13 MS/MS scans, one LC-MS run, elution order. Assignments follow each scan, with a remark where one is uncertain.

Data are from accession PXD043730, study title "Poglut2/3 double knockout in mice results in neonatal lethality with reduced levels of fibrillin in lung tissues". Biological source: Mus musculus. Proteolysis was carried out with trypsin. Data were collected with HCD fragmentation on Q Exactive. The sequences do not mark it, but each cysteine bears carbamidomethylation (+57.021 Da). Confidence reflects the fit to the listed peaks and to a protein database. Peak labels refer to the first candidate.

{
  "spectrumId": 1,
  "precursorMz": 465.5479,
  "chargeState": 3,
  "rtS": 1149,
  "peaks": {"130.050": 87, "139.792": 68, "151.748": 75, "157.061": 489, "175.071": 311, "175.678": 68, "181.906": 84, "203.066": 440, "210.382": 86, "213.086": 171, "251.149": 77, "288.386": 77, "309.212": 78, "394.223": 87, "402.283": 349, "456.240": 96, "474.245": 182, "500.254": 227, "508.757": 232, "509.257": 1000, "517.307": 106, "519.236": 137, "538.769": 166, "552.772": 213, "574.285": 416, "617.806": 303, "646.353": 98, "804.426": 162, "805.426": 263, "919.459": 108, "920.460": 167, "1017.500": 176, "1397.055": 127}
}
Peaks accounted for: y7(2+) at 394.223, y8(2+) at 474.245, y9(2+) at 538.769, y10(2+) at 574.285, y11(2+) at 617.806
ID: CSAECGTGIQRR
P(correct): 90%
Intensity explained: 17%; Backbone bonds with an ion: 5 of 11; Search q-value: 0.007; Protein match: ADAMTS-like protein 4 (Adamtsl4, Q80T21); Precursor neutral mass: 1393.622 Da

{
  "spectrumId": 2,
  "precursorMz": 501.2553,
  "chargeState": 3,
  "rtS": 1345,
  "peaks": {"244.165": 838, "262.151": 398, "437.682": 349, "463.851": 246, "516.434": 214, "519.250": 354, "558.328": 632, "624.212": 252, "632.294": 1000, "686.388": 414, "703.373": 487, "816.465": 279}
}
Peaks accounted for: y2 at 244.165, y5 at 558.328, b6 at 632.294, y6 at 686.388
ID: KATDTDPSQVSQPK
P(correct): 90%
Intensity explained: 53%; Backbone bonds with an ion: 4 of 13; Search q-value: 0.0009; Protein match: EMILIN-2 (Emilin2, Q8K482); Precursor neutral mass: 1500.744 Da

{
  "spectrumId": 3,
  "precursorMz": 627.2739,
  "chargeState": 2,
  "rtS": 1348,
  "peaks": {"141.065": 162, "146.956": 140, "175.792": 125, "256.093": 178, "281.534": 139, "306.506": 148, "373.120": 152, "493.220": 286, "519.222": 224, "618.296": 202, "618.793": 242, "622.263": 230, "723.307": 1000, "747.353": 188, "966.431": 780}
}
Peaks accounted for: b2-18 at 141.065, y4 at 493.220, y5 at 622.263, y6 at 723.307, y9 at 966.431
ID: GTEGSVTECASR
P(correct): 90%
Intensity explained: 59%; Backbone bonds with an ion: 4 of 11; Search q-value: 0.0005; Protein match: Lysyl oxidase homolog 3 (Loxl3, Q9Z175); Precursor neutral mass: 1252.533 Da

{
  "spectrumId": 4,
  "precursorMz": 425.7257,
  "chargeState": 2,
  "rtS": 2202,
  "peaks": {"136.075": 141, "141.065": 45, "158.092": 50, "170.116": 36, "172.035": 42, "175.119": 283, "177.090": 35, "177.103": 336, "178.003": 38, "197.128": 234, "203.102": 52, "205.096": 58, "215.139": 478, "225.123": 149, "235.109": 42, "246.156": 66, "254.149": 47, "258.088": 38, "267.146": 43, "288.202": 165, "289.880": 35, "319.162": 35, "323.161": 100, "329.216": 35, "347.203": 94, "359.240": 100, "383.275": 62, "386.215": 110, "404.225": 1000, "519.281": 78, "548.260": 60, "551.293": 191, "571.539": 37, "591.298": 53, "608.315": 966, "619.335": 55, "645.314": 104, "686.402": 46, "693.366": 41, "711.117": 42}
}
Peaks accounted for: y1-17 at 158.092, y1 at 175.119, int. GF-28 at 177.103, int. GF at 205.096, a2 at 215.139, b2-18 at 225.123, y2 at 246.156, y5-18(2+) at 267.146, y3 at 347.203, y4-18 at 386.215, y4 at 404.225, y5 at 551.293, y6 at 608.315
ID: ELGFGTAR
P(correct): 99%
Intensity explained: 68%; Backbone bonds with an ion: 6 of 7; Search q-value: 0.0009; Protein match: Lysyl oxidase homolog 3 (Loxl3, Q9Z175); Precursor neutral mass: 849.437 Da

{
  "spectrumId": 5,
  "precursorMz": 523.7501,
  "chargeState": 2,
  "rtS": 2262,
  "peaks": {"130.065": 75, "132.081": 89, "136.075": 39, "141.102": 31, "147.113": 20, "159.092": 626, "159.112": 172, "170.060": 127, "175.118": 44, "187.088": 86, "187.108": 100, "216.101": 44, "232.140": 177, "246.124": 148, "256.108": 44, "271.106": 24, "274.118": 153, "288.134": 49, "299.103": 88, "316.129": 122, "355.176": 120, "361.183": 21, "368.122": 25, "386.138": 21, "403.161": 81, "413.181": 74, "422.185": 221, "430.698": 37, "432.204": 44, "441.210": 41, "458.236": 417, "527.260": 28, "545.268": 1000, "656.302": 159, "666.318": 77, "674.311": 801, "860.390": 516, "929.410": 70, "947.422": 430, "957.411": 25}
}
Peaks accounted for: Imm-W at 159.092, a2 at 159.112, y1 at 175.118, b2 at 187.108, y2 at 232.140, int. SW-28 at 246.124, int. SW-18 at 256.108, int. SW at 274.118, int. WE-28 at 288.134, int. WE at 316.129, b3-18 at 355.176, y3 at 361.183, int. SWE at 403.161, y7-17(2+) at 422.185, y7(2+) at 430.698, y4-17 at 441.210, y4 at 458.236, y5-18 at 527.260, y5 at 545.268, y6-18 at 656.302, y6 at 674.311, y7 at 860.390, y8-18 at 929.410, y8 at 947.422
ID: VSWESPEGR
P(correct): 99%
Intensity explained: 86%; Backbone bonds with an ion: 8 of 8; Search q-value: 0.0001; Protein match: Sushi-repeat-containing protein SRPX (Srpx, Q9R0M3); Precursor neutral mass: 1045.486 Da

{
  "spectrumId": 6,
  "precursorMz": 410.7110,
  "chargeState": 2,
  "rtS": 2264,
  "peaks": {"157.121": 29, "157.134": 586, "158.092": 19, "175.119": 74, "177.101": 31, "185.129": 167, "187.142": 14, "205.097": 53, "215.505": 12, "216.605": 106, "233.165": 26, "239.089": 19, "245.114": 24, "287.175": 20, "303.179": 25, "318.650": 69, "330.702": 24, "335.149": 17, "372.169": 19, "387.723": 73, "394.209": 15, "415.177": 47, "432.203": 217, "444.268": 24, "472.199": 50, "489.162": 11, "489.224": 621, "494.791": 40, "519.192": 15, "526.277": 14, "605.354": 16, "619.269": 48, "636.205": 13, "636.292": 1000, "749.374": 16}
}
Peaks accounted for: a2 at 157.134, y1-17 at 158.092, y1 at 175.119, int. FG-28 at 177.101, b2 at 185.129, int. FG at 205.097, y4(2+) at 245.114, y5(2+) at 318.650, y2 at 335.149, y3-17 at 415.177, y3 at 432.203, y4-17 at 472.199, y4 at 489.224, y5-17 at 619.269, y5 at 636.292, y6 at 749.374
ID: ALFGPCR
P(correct): 99%
Intensity explained: 85%; Backbone bonds with an ion: 6 of 6; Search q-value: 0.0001; Protein match: ADAMTS-like 3 (Adamtsl3, G3UXC7); Precursor neutral mass: 819.407 Da

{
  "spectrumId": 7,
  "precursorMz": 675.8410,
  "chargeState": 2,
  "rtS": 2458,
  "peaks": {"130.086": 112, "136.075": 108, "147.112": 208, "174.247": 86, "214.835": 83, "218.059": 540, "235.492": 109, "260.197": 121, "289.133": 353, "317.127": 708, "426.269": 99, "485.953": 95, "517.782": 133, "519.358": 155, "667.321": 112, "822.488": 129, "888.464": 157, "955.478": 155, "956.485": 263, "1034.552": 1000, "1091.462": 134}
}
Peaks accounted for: y1-17 at 130.086, y1 at 147.112, b2 at 218.059, y2 at 260.197, a3 at 289.133, b3 at 317.127, y9(2+) at 517.782, p-17(2+) at 667.321, y9 at 1034.552
ID: CGVPDKFGTEIK
P(correct): 90%
Intensity explained: 68%; Backbone bonds with an ion: 4 of 11; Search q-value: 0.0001; Protein match: Matrix metalloproteinase-14 (Mmp14, P53690); Precursor neutral mass: 1349.667 Da

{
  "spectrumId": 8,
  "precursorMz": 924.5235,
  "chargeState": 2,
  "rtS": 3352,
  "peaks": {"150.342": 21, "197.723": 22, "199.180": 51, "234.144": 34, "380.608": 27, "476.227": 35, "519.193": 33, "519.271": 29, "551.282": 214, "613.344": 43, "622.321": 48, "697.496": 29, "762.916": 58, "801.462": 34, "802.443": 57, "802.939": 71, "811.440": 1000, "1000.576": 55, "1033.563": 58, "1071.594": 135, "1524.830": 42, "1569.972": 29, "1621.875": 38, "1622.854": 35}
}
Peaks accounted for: a2 at 199.180, y2 at 234.144, int. PPGSH at 476.227, y5 at 551.282, y6 at 622.321, y15(2+) at 762.916, y16-18(2+) at 802.443, y16-17(2+) at 802.939, y16(2+) at 811.440, y10 at 1033.563, y15 at 1524.830, y16 at 1621.875
ID: LLPPGSHIVIAQAPGYSK
P(correct): 90%
Intensity explained: 78%; Backbone bonds with an ion: 6 of 17; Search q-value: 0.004; Protein match: Carboxypeptidase Z (Cpz, Q8R4V4); Precursor neutral mass: 1847.032 Da

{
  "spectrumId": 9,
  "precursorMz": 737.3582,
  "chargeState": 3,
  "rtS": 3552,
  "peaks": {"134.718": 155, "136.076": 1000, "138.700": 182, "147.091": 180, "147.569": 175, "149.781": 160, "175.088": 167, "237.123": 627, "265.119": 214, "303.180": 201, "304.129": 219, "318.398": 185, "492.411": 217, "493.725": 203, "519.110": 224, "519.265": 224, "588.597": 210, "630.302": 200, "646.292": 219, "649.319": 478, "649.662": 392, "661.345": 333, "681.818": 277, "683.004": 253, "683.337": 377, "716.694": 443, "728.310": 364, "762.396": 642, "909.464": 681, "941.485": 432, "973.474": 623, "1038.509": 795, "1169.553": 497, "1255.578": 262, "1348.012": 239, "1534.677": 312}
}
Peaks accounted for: Imm-Y at 136.076, a2 at 237.123, b2 at 265.119, y2 at 303.180, b3-18 at 304.129, y16(3+) at 649.319, y5 at 661.345, y17(3+) at 683.004, y17(3+) M+1 at 683.337, y6 at 762.396, y7 at 909.464, y16-64(2+) at 941.485, y16(2+) at 973.474, y8 at 1038.509, y9 at 1169.553
ID: YTGPM[Oxidation]KPIHMEFTNMLQR
P(correct): 85%
Not ruled out: none of these (confidence 15%)
Intensity explained: 60%; Backbone bonds with an ion: 8 of 17; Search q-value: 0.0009; Protein match: Extracellular sulfatase Sulf-2 (Sulf2, Q8CFG0); Precursor neutral mass: 2209.053 Da

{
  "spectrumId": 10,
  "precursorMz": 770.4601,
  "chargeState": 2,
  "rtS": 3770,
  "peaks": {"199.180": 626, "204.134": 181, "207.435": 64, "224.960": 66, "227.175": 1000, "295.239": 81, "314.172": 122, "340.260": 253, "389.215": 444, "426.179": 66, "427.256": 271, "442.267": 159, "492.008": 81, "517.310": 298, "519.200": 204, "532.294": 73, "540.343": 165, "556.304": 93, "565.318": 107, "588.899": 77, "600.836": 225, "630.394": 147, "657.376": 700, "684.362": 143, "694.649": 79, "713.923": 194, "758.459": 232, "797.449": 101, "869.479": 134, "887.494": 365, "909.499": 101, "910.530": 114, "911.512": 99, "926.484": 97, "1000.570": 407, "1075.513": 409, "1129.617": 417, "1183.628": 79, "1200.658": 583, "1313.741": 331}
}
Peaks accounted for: a2 at 199.180, y2 at 204.134, b2 at 227.175, int. LAE at 314.172, b3 at 340.260, y4 at 389.215, int. LLAE at 427.256, y5 at 517.310, b5 at 540.343, y10-18(2+) at 556.304, y10(2+) at 565.318, y11(2+) at 600.836, y6 at 630.394, y12(2+) at 657.376, y13(2+) at 713.923, y7 at 758.459, y8-18 at 869.479, y8 at 887.494, b8 at 910.530, y9 at 1000.570, y10 at 1129.617, y11-17 at 1183.628, y11 at 1200.658, y12 at 1313.741
ID: ILLAELEQLKGQGK
P(correct): 99%
Intensity explained: 80%; Backbone bonds with an ion: 11 of 13; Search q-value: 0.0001; Protein match: Vimentin (Vim, P20152); Precursor neutral mass: 1538.906 Da

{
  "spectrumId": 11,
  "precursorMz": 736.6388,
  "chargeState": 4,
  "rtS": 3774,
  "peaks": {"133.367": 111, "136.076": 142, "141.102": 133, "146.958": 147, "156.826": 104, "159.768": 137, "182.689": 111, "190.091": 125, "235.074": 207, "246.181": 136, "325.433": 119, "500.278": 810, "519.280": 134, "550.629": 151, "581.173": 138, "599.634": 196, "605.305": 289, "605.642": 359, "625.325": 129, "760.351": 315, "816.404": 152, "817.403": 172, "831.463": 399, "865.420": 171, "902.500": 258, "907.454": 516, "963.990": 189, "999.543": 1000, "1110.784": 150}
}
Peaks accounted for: Imm-Y at 136.076, b2 at 235.074, y2 at 246.181, y10(2+) at 500.278, b6 at 605.305, b15(2+) at 816.404, y8 at 831.463, y9 at 902.500, b17-18(2+) at 907.454, b18-18(2+) at 963.990, y10 at 999.543
ID: M[Oxidation]SGIVTSTRPGYHDIVTIPAGATNIEVK
P(correct): 90%
Intensity explained: 59%; Backbone bonds with an ion: 7 of 27; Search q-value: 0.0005; Protein match: A disintegrin and metalloproteinase with thrombospondin motifs 1 (Adamts1, P97857); Precursor neutral mass: 2942.526 Da

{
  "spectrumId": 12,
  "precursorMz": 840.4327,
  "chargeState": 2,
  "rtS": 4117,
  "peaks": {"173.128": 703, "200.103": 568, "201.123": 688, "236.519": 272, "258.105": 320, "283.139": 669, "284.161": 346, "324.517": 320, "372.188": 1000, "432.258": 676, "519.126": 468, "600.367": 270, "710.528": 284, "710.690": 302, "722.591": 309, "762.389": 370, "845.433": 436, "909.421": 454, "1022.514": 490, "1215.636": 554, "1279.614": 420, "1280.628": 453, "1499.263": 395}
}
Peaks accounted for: a2 at 173.128, b2 at 201.123, b3-18 at 284.161, y4 at 432.258, y7 at 762.389, y8-64 at 845.433, y8 at 909.421, y9 at 1022.514, y11 at 1279.614, y11 M+1 at 1280.628
ID: SITVQELM[Oxidation]GCLGVTR
P(correct): 90%
Intensity explained: 47%; Backbone bonds with an ion: 6 of 14; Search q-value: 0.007; Protein match: SPARC-related modular calcium-binding protein 2 (Smoc2, Q8CD91); Precursor neutral mass: 1678.851 Da

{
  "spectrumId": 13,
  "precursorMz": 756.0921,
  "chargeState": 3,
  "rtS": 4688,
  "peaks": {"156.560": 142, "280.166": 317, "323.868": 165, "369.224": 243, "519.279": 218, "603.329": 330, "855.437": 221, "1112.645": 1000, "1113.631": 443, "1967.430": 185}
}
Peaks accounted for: y3 at 369.224, y5 at 603.329, b9 at 855.437, y10 at 1112.645
ID: AQNSVGQAVISVPVTIVAYPPR
P(correct): 60%
Not ruled out: none of these (confidence 40%)
Precursor neutral mass: 2265.254 Da